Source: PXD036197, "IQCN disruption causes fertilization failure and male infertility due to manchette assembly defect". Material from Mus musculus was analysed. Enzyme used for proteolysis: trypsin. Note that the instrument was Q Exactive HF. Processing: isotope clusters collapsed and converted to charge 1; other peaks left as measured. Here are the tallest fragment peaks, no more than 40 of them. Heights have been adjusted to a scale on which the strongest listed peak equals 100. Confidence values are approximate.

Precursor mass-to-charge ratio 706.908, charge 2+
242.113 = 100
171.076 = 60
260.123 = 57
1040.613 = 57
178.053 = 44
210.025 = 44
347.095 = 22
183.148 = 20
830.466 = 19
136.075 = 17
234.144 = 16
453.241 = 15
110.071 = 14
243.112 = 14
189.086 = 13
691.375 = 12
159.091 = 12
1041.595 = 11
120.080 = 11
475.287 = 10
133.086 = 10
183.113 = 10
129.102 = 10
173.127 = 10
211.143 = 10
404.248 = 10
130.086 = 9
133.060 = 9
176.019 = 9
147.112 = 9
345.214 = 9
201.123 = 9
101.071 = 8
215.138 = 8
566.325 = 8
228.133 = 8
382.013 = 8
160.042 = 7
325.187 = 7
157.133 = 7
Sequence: TSALPINQIAAVSK
Estimated confidence: very high, 99%
Modifications: none | Formula: C62H109N17O20 | Calculated monoisotopic mass: 1411.8035 Da | Explained intensity: 60% | Bond coverage: 8 of 13 | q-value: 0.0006 | Protein: Trifunctional enzyme subunit alpha, mitochondrial (Hadha, Q8BMS1) | Protein positions: 476-489 | Observed mass: 1411.801 Da | Stretches of unproven order: T1-S2, P5-I6, N7-I9, A11-V12
Fragment ions:
242.113 = 100 <b(3)-H2O>
171.076 = 60 <b(2)-H2O>
260.123 = 57 <b(3)>
1040.613 = 57 <y(10)>
178.053 = 44 <n/a>
210.025 = 44 <n/a>
347.095 = 22 <n/a>
183.148 = 20 <int. LP-CO>
830.466 = 19 <y(8)>
136.075 = 17 <n/a>
234.144 = 16 <y(2)>
453.241 = 15 <int. PINQ>
110.071 = 14 <n/a>
243.112 = 14 <n/a>
189.086 = 13 <b(2)>
691.375 = 12 <n/a>
159.091 = 12 <n/a>
1041.595 = 11 <n/a>
120.080 = 11 <n/a>
475.287 = 10 <y(5)>
133.086 = 10 <n/a>
183.113 = 10 <n/a>
129.102 = 10 <y(1)-H2O>
173.127 = 10 <n/a>
211.143 = 10 <int. LP>
404.248 = 10 <y(4)>
130.086 = 9 <y(1)-NH3>
133.060 = 9 <n/a>
176.019 = 9 <n/a>
147.112 = 9 <y(1)>
345.214 = 9 <n/a>
201.123 = 9 <n/a>
101.071 = 8 <Imm-Q>
215.138 = 8 <n/a>
566.325 = 8 <int. PINQI>
228.133 = 8 <int. IN>
382.013 = 8 <n/a>
160.042 = 7 <n/a>
325.187 = 7 <int. PIN>
157.133 = 7 <n/a>